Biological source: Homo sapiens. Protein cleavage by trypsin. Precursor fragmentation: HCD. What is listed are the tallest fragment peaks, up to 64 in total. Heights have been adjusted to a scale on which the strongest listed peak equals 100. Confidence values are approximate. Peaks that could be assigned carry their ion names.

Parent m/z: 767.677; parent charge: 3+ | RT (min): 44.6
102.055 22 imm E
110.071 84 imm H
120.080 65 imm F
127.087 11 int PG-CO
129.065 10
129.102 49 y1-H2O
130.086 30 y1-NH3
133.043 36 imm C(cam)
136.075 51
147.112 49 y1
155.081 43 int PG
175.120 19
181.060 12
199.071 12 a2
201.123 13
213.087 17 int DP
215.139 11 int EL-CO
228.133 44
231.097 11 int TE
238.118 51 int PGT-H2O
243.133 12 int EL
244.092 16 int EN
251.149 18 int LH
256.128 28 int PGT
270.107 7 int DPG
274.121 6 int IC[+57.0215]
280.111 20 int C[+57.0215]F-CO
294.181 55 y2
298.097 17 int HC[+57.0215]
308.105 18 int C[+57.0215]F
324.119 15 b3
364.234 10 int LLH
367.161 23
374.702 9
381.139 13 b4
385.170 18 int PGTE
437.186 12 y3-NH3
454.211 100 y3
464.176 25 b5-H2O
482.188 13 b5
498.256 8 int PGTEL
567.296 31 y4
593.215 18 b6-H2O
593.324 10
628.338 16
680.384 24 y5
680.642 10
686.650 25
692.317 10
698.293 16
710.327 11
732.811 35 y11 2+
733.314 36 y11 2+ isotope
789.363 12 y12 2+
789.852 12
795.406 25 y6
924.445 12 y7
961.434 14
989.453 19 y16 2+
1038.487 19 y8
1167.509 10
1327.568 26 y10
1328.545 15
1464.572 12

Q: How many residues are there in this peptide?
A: The peptide has 19 residues.

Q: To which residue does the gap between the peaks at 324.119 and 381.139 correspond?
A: Delta = 57.020; match: glycine (G) (residue mass 57.021).

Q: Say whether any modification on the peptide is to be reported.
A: Yes, specifically cyclisation to pyroglutamate on the N-terminus, carbamidomethylation on C10 and carbamidomethylation on C17.

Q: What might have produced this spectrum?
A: {"[-17.0265]-QDPGTELLHC[+57.0215]ENEDLIC[+57.0215]FK": "99%"}